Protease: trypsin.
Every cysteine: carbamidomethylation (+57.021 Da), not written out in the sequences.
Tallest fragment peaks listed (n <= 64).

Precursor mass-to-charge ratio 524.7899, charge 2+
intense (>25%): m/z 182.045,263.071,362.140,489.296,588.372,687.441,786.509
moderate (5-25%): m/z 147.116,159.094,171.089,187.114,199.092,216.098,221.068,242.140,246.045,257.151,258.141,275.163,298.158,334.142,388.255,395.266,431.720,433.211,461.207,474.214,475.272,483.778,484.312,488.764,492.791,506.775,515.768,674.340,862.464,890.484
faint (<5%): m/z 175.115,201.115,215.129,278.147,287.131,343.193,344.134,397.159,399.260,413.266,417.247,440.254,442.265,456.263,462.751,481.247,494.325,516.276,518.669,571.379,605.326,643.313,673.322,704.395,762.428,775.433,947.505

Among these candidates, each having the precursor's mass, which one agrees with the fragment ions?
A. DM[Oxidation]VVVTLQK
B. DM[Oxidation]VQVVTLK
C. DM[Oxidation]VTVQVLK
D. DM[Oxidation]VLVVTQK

The answer is DM[Oxidation]VVVTLQK, option A.

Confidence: 0.99
Assigned peaks:
mz,ion
263.07,b2+
334.14,a3+
362.14,b3+
388.26,y3+
399.26,internal-VVVT
433.21,a4+
442.27,internal-VTLQ
461.21,b4+
492.79,precursor-CH4SO++
516.28,precursor-NH3++
588.37,y5+
643.31,b6-H2O+
687.44,y6+
786.51,y7+